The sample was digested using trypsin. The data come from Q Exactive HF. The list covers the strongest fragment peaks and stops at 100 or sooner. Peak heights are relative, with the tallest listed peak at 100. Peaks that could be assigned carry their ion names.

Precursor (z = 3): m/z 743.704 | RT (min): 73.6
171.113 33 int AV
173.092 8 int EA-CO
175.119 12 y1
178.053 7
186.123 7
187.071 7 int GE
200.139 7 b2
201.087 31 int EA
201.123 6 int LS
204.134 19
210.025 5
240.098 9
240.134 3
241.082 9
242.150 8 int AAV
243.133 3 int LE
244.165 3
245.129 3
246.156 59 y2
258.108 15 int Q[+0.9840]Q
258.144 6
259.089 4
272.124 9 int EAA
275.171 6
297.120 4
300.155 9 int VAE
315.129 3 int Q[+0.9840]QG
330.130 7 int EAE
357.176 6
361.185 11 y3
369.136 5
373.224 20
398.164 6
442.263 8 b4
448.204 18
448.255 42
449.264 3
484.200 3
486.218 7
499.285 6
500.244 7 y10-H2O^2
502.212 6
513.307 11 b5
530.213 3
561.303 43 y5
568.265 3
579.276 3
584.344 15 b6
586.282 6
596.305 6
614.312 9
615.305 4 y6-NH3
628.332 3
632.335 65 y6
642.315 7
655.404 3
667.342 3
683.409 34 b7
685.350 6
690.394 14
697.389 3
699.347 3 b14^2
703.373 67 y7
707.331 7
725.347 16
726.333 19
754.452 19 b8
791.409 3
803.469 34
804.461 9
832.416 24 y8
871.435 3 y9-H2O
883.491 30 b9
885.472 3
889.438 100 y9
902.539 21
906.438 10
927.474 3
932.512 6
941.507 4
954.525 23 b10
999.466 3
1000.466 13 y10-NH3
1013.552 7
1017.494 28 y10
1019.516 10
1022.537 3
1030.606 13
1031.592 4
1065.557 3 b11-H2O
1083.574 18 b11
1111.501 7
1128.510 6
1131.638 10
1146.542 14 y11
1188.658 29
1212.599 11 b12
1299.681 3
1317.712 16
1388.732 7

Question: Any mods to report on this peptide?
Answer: Yes. Modification entry: deamidation on Q12.

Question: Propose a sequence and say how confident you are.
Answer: AKLEAAVAEAEQ[+0.9840]QGEAALSDAR (99%)

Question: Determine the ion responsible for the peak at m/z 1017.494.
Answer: m/z 1017.494 = y10; the last 10 residues (QGEAALSDAR), charge 1+.

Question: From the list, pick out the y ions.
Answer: y1, y2, y3, y5, y6, y7, y8, y9, y10 and y11.

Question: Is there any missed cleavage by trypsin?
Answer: Yes: after K2 (1 in all).